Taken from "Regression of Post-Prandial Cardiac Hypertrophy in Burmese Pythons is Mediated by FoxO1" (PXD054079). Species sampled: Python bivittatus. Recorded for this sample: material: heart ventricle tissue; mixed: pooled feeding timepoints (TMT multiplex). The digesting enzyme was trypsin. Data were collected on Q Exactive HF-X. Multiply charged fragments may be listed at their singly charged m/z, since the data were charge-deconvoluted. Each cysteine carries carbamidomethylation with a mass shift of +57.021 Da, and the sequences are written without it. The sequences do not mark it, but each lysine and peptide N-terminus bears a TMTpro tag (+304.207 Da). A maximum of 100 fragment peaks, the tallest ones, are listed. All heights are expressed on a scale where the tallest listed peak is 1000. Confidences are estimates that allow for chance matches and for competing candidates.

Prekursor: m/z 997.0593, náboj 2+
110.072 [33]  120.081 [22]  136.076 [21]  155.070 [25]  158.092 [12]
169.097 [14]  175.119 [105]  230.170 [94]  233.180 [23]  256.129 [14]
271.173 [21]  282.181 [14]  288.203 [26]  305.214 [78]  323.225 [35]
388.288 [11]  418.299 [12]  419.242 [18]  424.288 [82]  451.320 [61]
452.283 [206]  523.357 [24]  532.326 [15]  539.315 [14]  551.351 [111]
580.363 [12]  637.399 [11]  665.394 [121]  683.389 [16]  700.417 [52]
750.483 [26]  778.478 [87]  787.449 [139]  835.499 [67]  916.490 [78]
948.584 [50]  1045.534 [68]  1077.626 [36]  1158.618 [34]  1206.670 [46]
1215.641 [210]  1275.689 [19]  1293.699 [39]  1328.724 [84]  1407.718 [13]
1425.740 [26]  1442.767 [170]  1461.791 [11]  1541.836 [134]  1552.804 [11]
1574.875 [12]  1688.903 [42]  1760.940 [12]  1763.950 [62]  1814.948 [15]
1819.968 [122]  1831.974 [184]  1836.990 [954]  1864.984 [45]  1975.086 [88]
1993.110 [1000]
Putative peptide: FVNLGIEESPALMLR
Match confidence: 99%
Modified residues: only the fixed ones
Molecular formula: C84[13C]7H150N20[15N]2O25S
Error: +0.1 ppm
Share of listed intensity explained: 64%
Bond coverage: 13 of 14
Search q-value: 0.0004
From protein: Phosphoribosylformylglycinamidine synthase-like (LOC103061800, A0A9F2RFN4)
Location: 371-385
Observed mass: 1992.104 Da
Order not fixed by the main ion series: P10-A11
Ion assignments:
- immonium F, 120.081
- y1-NH3+, 158.092
- internal PA, 169.097
- y1+, 175.119
- internal SPA, 256.129
- y2-NH3+, 271.173
- internal PAL, 282.181
- y2+, 288.203
- cleaved tag, 305.214
- y3+, 419.242
- a1+, 424.288
- b1+, 452.283
- a2+, 523.357
- y4+, 532.326
- b2+, 551.351
- a3+, 637.399
- b3+, 665.394
- y6-NH3+, 683.389
- y6+, 700.417
- a4+, 750.483
- b4+, 778.478
- y7+, 787.449
- b5+, 835.499
- y8+, 916.490
- b6+, 948.584
- y9+, 1045.534
- b7+, 1077.626
- y10+, 1158.618
- b8+, 1206.670
- y11+, 1215.641
- b9-H2O+, 1275.689
- b9+, 1293.699
- y12+, 1328.724
- y13-NH3+, 1425.740
- y13+, 1442.767
- b11+, 1461.791
- y14+, 1541.836
- b12+, 1574.875
- b13-NH3+, 1688.903
- parent+, 1993.110